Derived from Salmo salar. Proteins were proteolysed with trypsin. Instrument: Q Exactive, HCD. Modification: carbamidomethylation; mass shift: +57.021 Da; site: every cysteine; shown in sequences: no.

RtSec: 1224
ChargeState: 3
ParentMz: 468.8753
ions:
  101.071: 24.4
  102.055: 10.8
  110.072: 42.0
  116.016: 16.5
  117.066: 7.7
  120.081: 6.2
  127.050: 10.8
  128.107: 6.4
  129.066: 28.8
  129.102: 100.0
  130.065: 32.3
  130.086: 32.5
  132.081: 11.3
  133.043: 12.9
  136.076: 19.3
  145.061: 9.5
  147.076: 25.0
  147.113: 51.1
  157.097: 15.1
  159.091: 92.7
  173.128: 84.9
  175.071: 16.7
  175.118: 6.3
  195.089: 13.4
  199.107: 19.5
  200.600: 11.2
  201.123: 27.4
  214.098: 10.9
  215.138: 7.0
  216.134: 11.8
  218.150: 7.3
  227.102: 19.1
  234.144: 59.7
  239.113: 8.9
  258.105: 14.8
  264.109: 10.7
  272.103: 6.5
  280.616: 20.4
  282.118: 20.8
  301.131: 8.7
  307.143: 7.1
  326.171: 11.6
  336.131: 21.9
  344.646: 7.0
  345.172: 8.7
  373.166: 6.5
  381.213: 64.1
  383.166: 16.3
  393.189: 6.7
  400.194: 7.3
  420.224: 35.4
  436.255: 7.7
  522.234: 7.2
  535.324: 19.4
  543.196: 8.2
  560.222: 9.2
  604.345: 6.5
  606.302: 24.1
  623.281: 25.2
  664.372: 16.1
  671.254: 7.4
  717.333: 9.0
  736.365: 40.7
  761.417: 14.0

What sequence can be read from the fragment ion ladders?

Precursor (3+) at m/z 468.8753: neutral mass 1403.604 Da.

The y series is read from the C-terminus and starts from water plus a proton (19.018):
y1 147.113: +128.095 = K
y2 234.144: +87.031 = S
y3 420.224: +186.080 = W
y4 606.302: +186.078 = W
Intact peptide (MH+) less the final y ion: 798.31 = a gap that this step does not resolve

Reading from the N-terminal end, the b series starts at a proton (1.007):
b2 145.061: +144.054 = a gap, perhaps G + S
b3 282.118: +137.057 = H
b4 383.166: +101.048 = T
b5 543.196: +160.030 = C(+57.02)
b6 671.254: +128.058 = Q

Across the two ladders, b 671.254 to the complement of y 606.302: 128.06 = Q

Result: [144.054 Da]HTCQQWWSK, incomplete where a mass is shown.

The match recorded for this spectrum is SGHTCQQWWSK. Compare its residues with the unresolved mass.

144.054 Da is SG, whose residues add up to 144.053.
Calculated mass 1403.604 Da; observed 1403.604 Da.

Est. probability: 99%
Fragment matches: imm(Q) at 101.071; imm(H) at 110.072; a2+ at 117.066; b2-H2O+ at 127.050; y1-H2O+ at 129.102; y1-NH3+ at 130.086; imm(C(cam)) at 133.043; b2+ at 145.061; y1+ at 147.113; imm(W) at 159.091; y2-H2O+ at 216.134; y2+ at 234.144; b3-H2O+ at 264.109; b5++ at 272.103; b3+ at 282.118; b6++ at 336.131; b4+ at 383.166; y3+ at 420.224; b5+ at 543.196; y4+ at 606.302; b6+ at 671.254; y5-NH3+ at 717.333